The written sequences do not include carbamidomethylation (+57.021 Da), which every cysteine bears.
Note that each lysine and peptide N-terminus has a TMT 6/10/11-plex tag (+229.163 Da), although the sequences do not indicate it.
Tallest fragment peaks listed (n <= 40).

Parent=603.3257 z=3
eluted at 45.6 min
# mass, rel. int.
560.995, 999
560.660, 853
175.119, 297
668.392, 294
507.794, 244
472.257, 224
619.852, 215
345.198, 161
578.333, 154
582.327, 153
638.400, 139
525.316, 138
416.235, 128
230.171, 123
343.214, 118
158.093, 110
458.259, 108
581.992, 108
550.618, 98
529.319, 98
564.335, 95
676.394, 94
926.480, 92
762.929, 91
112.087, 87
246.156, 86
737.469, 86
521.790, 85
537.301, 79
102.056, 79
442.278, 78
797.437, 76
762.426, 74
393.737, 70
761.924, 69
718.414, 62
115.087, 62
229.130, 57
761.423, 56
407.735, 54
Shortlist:
1. DALREEVLM(ox)LM(ox)AR [0.99]
PTMs: oxidation on M9 and oxidation on M11
Formula: C73[13C]4H135N20[15N]O24S2
Precursor error: +1.0 ppm
Share of listed intensity explained: 42%
Backbone bonds with an ion: 10 of 12
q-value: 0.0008
Order not shown by the fragments: M9-M11
What each peak is: 175.12 y1, 668.39 b4-NH3, 472.26 b6²⁺, 345.20 b1, 578.33 b8²⁺, 582.33 prec-CH4SO³⁺ M+1, 416.24 b2, 230.17 whole tag, 343.21 b4²⁺, 158.09 y1-NH3, 581.99 prec-CH4SO³⁺, 529.32 b3, 926.48 b6-NH3, 112.09 imm(R-NH3), 246.16 y2, 521.79 b7²⁺, 102.06 imm(E), 442.28 y4-CH4SO, 797.44 b5-NH3, 229.13 y2-NH3, 407.74 b5²⁺

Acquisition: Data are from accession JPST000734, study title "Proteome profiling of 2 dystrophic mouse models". Material from Mus musculus was analysed. Conditions of this sample: strain: C57BL/6 background; material: tibialis anterior muscle; health: mixed: healthy and Duchenne muscular dystrophy models; time: 80 weeks of age; multiplexed genotypes: wild type, mdx, mdx52 (3 mice each); fraction: IEF fraction 54. Protease for the digest: trypsin. Instrument: Q Exactive; fragmentation: HCD.